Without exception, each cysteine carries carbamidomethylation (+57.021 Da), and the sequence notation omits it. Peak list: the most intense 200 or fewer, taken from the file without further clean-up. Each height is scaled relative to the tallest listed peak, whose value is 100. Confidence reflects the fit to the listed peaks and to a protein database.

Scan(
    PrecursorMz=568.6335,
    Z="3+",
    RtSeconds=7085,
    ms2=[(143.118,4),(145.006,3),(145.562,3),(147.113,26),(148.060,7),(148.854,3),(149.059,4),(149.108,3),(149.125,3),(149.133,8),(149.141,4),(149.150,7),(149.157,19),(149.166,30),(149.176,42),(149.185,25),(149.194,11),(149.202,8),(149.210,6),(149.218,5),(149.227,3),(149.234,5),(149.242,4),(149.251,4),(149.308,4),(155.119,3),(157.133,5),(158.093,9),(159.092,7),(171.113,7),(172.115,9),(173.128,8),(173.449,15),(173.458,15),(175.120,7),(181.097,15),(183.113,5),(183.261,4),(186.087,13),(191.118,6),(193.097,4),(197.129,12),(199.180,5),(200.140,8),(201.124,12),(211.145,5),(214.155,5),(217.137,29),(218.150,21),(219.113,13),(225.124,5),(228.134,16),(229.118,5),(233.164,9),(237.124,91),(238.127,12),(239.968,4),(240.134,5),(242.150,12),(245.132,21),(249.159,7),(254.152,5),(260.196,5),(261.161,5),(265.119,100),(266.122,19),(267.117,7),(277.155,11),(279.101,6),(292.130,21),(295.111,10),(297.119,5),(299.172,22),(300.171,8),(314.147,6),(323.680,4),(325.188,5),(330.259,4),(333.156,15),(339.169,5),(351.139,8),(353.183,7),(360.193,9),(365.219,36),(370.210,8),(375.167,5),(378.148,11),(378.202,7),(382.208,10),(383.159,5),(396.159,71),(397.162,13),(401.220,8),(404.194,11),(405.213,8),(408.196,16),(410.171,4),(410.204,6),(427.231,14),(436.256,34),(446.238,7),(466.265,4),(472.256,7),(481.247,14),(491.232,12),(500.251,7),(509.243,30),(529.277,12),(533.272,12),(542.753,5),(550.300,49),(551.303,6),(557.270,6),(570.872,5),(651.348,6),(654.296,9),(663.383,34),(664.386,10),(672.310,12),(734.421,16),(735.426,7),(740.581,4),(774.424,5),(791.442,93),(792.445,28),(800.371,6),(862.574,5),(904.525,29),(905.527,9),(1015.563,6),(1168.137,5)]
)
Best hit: TYMLYQLGALNAFAK - near certain, 99%
Elemental formula: C80H122N18O21S | Species: Fusobacterium nucleatum | Residues whose order the peaks leave open: T1-Y2
Peak labels:
* 143.118 = internal LG-CO
* 147.113 = y1
* 158.093 = internal NA-CO
* 171.113 = internal LG
* 183.113 = y3^2
* 186.087 = internal NA
* 191.118 = internal AF-CO
* 200.140 = y2-H2O
* 201.124 = y2-NH3
* 214.155 = internal QL-CO
* 217.137 = internal ML-CO
* 218.150 = y2
* 219.113 = internal AF
* 228.134 = internal LN
* 237.124 = a2
* 238.127 = a2 iso1
* 242.150 = internal QL
* 245.132 = internal ML
* 249.159 = internal LY-CO
* 265.119 = b2
* 266.122 = b2 iso1
* 267.117 = internal YM-CO
* 277.155 = internal LY
* 292.130 = internal YQ
* 295.111 = internal YM
* 299.172 = internal QLG
* 323.680 = y6-NH3^2
* 333.156 = internal NAF
* 365.219 = y3
* 370.210 = internal QLGA
* 378.148 = b3-H2O
* 396.159 = b3
* 397.162 = b3 iso1
* 404.194 = internal NAFA
* 405.213 = internal LYQ
* 408.196 = internal YML
* 436.256 = y4
* 446.238 = internal LNAF
* 481.247 = a4
* 491.232 = b4-H2O
* 509.243 = b4
* 533.272 = y5-NH3
* 550.300 = y5
* 551.303 = y5 iso1
* 654.296 = b5-H2O
* 663.383 = y6
* 664.386 = y6 iso1
* 672.310 = b5
* 734.421 = y7
* 735.426 = y7 iso1
* 791.442 = y8
* 792.445 = y8 iso1
* 800.371 = b6
* 904.525 = y9
* 905.527 = y9 iso1
* 1015.563 = y10-NH3

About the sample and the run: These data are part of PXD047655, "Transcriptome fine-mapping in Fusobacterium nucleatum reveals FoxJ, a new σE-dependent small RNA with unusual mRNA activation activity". The sample material stems from Fusobacterium nucleatum subsp. nucleatum ATCC 23726. Sample details: strain: ATCC 23726; material: cells; genome: NZ_CP028109.1. Digestion: trypsin. Spectra were recorded on Orbitrap Fusion using HCD fragmentation.